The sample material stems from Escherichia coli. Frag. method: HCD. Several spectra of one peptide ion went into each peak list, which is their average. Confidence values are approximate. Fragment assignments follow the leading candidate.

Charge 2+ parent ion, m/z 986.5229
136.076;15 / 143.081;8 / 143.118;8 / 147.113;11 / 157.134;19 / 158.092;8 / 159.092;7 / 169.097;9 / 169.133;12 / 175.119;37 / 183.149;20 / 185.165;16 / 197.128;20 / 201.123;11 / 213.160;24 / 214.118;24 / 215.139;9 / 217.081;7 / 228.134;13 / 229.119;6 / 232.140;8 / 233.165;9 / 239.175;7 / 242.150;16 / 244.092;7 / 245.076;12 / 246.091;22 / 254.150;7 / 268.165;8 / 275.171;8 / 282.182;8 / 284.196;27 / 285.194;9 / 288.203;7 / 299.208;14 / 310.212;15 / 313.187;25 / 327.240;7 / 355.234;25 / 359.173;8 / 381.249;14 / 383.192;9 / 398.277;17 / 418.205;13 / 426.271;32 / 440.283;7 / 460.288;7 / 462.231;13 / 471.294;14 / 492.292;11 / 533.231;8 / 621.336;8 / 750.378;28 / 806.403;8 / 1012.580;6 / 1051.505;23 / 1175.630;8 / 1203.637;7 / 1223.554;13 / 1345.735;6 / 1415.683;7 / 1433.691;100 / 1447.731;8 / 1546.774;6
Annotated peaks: 143.08 internal AA, 158.09 y1-NH3, 175.12 y1, 185.17 a2, 213.16 b2, 214.12 internal AAA, 217.08 internal DE-CO, 232.14 y2, 245.08 internal DE, 268.17 internal PIG, 282.18 internal AIP, 284.20 b3, 327.24 a4, 355.23 b4, 381.25 internal IPIG, 383.19 internal PIGD, 398.28 a5, 426.27 b5, 492.29 y4, 621.34 y5, 750.38 y6, 1051.51 y9, 1223.55 y11, 1415.68 y13-H2O, 1433.69 y13, 1546.77 y14
Peptide candidates:
* VLAAAIPIGDSVDEEFLGR | 99%
Mods: none; Chemical formula: C88H142N22O29; Calculated mass: 1971.0313 Da; Residues whose order the peaks leave open: V1-L2, P7-I8, G9-D10, S11-D13, F16-L17